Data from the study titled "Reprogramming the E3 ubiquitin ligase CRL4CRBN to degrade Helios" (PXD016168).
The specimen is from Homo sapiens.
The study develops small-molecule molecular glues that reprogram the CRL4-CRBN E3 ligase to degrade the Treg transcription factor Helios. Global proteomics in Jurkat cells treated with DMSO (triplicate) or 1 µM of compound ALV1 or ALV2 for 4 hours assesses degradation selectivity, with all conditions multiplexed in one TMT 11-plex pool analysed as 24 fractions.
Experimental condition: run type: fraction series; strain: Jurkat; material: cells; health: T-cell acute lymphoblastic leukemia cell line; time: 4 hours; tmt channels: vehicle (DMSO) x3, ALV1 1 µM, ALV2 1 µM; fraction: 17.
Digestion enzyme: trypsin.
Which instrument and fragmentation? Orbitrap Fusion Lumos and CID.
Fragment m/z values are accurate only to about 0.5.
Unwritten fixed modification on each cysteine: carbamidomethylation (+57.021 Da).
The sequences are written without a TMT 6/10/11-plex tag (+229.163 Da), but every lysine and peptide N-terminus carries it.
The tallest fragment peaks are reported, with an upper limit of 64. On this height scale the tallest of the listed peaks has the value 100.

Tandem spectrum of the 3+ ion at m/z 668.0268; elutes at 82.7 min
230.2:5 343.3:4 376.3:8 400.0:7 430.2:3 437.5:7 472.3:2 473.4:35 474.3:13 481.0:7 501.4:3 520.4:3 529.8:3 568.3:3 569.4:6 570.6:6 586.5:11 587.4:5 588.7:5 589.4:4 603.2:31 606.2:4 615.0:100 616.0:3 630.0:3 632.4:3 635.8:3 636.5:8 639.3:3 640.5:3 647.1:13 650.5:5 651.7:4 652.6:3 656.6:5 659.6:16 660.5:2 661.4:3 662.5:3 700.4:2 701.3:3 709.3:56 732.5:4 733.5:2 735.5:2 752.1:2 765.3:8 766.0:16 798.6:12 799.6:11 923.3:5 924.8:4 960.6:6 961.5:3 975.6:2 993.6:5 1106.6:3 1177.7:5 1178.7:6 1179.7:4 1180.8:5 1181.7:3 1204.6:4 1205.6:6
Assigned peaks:
376.3 → y1
473.4 → y2 or a2
501.4 → b2
569.4 → y3-17
586.5 → y3
587.4 → y3 isotope
603.2 → b8(2+)
630.0 → y9(2+)
709.3 → b10(2+)
765.3 → b11(2+)
798.6 → y5
960.6 → b6
961.5 → b6 isotope
1204.6 → b8
Hits:
  RDENESPFPDIPK, 99%
Mass error: +0.6 ppm; Bonds covered: 7 of 12; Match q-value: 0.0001; Protein: Protein mono-ADP-ribosyltransferase PARP4 (PARP4, Q9UKK3); Residues: 1181-1193; Species: Homo sapiens